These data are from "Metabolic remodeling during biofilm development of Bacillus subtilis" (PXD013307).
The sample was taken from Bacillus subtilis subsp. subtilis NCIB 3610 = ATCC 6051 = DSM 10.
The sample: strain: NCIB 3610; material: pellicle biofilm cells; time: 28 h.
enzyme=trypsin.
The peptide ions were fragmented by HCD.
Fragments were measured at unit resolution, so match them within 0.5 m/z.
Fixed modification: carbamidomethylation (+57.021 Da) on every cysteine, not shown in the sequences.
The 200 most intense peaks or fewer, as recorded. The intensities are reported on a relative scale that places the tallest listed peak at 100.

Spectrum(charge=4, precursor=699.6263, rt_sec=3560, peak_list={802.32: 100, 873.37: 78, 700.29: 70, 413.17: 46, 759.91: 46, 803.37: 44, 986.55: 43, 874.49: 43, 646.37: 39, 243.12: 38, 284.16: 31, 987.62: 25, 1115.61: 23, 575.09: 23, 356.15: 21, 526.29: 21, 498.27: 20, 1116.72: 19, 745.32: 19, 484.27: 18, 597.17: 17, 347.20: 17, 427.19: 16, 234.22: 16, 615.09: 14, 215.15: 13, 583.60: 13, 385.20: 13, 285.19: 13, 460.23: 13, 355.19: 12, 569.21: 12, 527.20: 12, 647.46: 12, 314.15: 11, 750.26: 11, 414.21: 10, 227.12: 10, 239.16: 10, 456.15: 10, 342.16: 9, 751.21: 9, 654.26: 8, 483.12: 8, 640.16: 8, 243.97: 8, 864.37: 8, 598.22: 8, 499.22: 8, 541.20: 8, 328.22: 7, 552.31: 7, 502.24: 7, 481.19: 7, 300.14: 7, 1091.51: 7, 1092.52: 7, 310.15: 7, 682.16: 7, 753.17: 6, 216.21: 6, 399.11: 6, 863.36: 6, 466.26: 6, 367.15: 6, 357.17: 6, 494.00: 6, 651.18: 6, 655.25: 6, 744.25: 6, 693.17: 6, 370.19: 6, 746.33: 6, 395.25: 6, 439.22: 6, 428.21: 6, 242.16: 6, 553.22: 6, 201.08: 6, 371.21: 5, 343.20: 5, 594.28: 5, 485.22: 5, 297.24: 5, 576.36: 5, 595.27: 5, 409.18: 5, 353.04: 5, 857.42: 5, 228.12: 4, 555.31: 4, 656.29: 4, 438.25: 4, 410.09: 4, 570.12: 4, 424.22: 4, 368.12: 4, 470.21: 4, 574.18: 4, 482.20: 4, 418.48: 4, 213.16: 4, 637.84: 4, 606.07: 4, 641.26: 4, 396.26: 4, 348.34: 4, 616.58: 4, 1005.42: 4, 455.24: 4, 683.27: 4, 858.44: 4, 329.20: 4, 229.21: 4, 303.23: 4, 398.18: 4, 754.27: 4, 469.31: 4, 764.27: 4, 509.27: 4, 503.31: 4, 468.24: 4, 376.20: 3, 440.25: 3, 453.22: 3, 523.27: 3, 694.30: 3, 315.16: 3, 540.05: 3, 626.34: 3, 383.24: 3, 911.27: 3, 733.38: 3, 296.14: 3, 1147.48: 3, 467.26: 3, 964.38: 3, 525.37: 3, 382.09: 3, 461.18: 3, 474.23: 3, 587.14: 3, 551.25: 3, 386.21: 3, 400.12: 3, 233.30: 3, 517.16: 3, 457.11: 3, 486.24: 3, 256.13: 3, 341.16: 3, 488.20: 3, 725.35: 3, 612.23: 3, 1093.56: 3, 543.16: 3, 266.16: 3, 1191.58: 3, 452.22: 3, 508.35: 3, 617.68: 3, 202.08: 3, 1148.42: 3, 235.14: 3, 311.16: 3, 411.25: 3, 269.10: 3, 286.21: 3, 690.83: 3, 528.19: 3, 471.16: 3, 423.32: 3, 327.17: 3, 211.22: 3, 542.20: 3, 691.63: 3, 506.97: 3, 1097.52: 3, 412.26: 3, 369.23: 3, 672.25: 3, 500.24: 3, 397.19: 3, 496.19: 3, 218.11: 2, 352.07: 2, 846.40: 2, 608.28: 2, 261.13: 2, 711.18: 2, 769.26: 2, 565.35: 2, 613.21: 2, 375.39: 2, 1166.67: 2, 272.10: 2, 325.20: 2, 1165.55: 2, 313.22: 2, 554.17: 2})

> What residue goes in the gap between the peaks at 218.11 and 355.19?
With a residue mass of 137.06, histidine (H) matches the gap of 137.08.

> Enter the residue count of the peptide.
A total of 25 residues.

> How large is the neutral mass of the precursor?
With 1.00728 as the proton mass, (m/z − 1.00728) × 4 = 2794.476 Da.

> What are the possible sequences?
1) TLNHQVGITNSIPETVSFLELFHAK [99%]

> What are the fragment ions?
y2 at 218.11, y3 at 355.19, y4 at 502.24, y11++ at 646.37, b2 at 215.15, b4 at 466.26, b5 at 594.28, b6++ at 347.20, b7 at 750.26, b9++ at 483.12, b11++ at 583.60, b12++ at 640.16, y4-H2O at 484.27, y8-H2O at 986.55, y8-H2O M+1 at 987.62